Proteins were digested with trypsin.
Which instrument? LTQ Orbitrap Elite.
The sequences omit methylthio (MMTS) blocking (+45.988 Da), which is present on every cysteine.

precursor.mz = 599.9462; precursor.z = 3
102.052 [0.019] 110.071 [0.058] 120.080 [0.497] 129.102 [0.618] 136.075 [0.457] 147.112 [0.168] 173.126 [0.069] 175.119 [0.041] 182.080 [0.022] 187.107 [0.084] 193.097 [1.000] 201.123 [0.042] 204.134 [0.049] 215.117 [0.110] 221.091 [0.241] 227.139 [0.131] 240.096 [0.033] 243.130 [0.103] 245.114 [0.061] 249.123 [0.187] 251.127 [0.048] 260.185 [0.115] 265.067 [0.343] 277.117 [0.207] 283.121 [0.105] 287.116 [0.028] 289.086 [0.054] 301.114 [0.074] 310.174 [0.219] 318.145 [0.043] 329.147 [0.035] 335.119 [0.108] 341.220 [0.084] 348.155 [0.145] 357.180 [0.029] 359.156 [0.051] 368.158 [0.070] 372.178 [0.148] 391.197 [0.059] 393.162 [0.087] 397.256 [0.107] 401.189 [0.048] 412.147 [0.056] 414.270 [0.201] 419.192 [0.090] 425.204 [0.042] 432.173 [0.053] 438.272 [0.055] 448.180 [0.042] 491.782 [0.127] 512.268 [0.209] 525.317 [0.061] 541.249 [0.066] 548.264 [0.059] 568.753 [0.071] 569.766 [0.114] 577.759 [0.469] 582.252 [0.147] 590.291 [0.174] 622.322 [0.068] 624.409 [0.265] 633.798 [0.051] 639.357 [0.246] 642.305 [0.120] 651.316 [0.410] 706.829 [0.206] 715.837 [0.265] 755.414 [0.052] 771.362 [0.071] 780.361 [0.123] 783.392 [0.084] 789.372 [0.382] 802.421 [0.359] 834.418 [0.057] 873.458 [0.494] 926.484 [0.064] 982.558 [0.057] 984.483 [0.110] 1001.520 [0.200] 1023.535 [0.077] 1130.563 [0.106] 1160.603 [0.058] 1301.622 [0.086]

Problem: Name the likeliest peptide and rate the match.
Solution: GYFEGNEQAYNQHIK
Estimated probability: 99%
Other possibilities: nothing close

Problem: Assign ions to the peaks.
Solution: imm H (110.071), imm F (120.080), y1-18 (129.102), imm Y (136.075), y1 (147.112), a2 (193.097), b2 (221.091), int. FE-28 (249.123), int. FE (277.117), int. EGN (301.114), int. EQA (329.147), b3 (368.158), y3 (397.256), int. FEGN (448.180), y4 (525.317), y5 (639.357), y11-18^2 (642.305), y11^2 (651.316), y12-18^2 (706.829), y12^2 (715.837), y13-18^2 (780.361), y13^2 (789.372), y6 (802.421), y7 (873.458), y8-17 (984.483), y8 (1001.520), y9 (1130.563), y11 (1301.622)

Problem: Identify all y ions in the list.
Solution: y1, y3, y4, y5, y6, y7, y8, y9, y11, y12 and y13.

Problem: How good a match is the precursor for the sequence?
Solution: We calculate m/z 599.9445, so the error is +2.8 ppm.